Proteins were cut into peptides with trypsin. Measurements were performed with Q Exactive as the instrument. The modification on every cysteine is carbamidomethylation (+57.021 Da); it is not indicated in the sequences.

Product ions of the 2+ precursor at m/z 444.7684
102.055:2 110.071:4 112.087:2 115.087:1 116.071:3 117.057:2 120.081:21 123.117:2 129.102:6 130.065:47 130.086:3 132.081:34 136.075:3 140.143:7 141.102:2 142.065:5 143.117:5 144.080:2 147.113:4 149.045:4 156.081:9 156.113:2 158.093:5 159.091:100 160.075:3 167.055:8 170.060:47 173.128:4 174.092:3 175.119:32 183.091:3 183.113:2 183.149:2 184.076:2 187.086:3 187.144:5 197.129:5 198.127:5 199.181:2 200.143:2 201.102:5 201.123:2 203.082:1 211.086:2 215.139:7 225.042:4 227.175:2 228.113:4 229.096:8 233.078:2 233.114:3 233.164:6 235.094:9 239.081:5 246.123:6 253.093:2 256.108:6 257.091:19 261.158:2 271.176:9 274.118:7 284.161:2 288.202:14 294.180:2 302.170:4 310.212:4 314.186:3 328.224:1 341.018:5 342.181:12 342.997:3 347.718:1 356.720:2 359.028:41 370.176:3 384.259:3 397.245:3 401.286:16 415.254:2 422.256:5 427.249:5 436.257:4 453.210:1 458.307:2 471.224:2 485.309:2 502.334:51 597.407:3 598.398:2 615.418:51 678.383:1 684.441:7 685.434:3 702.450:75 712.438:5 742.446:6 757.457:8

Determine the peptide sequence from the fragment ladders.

Given a precursor m/z of 444.7684 and a charge of 2+, the neutral mass equals 887.522 Da.

y ions in order from the C-terminus, measured from water plus a proton (19.018):
y1 175.119: +156.101 = R
y2 288.202: +113.083 = L/I
y3 401.286: +113.084 = L/I
y4 502.334: +101.048 = T
y5 615.418: +113.084 = L/I
y6 702.450: +87.032 = S
Mass difference, last y ion to MH+: 186.08 = W

Matched peptide: WSLTLLR. Calculated mass: 887.523 Da. These steps cannot tell L from I.

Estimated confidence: 0.99
Marked peaks: W immonium 159.091, y6 702.450, y4 502.334, y5 615.418, y1 175.119, y3 401.286, y2 288.202, y2-NH3 271.176, internal-LT 215.139, b2 274.118, y6-H2O 684.441, a2 246.123, b2-H2O 256.108, internal-LT-H2O 197.129, internal-LT-CO 187.144, y1-NH3 158.093, internal-SLT 302.170, parent-NH3++ 436.257, internal-LTL-H2O 310.212, internal-SL-CO 173.128, y3-NH3 384.259, y5-H2O 597.407, internal-SL 201.123, internal-LL 227.175, y4-NH3 485.309, internal-LL-CO 199.181, internal-SL-H2O 183.113, internal-SLT-H2O 284.161, R-NH3 immonium 112.087, internal-SLTL 415.254, internal-LTL 328.224